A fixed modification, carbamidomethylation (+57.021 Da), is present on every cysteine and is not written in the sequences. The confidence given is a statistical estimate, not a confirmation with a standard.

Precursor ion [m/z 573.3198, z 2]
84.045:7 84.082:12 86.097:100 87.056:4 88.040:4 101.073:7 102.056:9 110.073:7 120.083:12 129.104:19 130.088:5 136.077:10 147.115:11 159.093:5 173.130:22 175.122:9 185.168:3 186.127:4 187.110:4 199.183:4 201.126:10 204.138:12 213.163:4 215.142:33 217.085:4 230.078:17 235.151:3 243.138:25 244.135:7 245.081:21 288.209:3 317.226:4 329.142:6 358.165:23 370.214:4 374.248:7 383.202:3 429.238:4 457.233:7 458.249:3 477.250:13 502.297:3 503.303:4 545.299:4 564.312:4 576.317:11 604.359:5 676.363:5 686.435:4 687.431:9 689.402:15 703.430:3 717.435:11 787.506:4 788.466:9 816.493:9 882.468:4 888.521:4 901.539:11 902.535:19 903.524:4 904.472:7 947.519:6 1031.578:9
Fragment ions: y1 +R 175.122, y5 477.250, y6 +V 576.317, y7 +L 689.402, y8 +V 788.466, y9 +I 901.539, b2 +DE 245.081, b3 +I 358.165, b4 +V 457.233, a1 88.040, a2 217.085, a4 429.238, p-H2O²⁺ 564.312, imm E-H2O 84.045, imm L/I 86.097, imm E 102.056
Putative IDs:
- DEIVLVGGSTR (99%)
Formula: C48H84N14O18
Explained intensity: 40%
Bond coverage: 6 of 10
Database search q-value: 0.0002
From protein: Endoplasmic reticulum chaperone BiP (HSPA5, P11021)
Protein positions: 357-367
Taxon: Homo sapiens
Peptide ends: one end was not made by the enzyme

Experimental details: Species sampled: Homo sapiens. Urea lysis, FASP trypsin digestion; nanoLC (EASY nLC 1200, 30 cm C18, 150 min gradient) on Q Exactive HF-X, data-dependent acquisition, HCD top 60. The sample: strain: HK-2; material: cells; treatment: sodium oxalate. Protein cleavage by trypsin. MS2 fragmentation method: HCD.